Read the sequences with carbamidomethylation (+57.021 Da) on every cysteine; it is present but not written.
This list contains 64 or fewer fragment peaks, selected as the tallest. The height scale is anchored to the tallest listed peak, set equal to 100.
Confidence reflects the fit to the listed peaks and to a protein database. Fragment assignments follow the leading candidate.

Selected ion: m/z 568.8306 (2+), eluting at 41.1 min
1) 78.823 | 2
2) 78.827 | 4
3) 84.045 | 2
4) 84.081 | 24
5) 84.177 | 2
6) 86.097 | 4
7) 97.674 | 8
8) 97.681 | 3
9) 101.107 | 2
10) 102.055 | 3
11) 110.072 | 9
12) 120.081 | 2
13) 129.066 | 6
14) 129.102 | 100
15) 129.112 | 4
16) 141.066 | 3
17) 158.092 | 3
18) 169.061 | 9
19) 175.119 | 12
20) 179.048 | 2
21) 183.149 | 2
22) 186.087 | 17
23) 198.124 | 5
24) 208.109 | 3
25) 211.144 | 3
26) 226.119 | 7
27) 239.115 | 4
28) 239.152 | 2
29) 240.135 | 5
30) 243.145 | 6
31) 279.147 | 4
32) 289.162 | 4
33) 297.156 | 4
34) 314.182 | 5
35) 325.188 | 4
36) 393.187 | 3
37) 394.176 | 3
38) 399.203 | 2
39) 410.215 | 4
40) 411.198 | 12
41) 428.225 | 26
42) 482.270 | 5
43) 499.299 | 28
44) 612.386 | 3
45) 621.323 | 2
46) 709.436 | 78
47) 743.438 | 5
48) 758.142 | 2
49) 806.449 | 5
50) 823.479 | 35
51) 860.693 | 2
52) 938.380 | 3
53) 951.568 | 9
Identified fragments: y1 (175.119); y2 (289.162); y4 (499.299); y5 (612.386); y6 (709.436); y7 (823.479); y8 (951.568); b2 (186.087); b3 (314.182); b4 (428.225); y4-NH3 (482.270); y7-NH3 (806.449); b2-NH3 (169.061); b3-NH3 (297.156); b4-H2O (410.215); b4-NH3 (411.198); a2 (158.092); internal PI-CO (183.149); internal PI (211.144); internal KN (243.145); internal NPI (325.188); Imm-Q-NH3 (84.045); Imm-K-NH3 (84.081); Imm-L/I (86.097); Imm-K (101.107); Imm-R (129.112)
Peptide: GQKNPIPINR
Probability: 0.99
Also possible: -
PTMs: none | Molecular formula: C49H85N17O14 | Theoretical neutral mass: 1135.6462 Da | Intensity explained: 61% | Bond coverage: 7 of 9 | Protein: Large ribosomal subunit protein uL4m (LtaPh_1112600, A0A640KBE3) | Taxon: Leishmania tarentolae

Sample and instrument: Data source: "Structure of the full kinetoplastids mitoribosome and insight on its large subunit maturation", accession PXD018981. The study covers Leishmania tarentolae and Trypanosoma cruzi cruzi. The proteins underwent trypsin digestion. Fragment spectra were generated by HCD and measured on Q Exactive.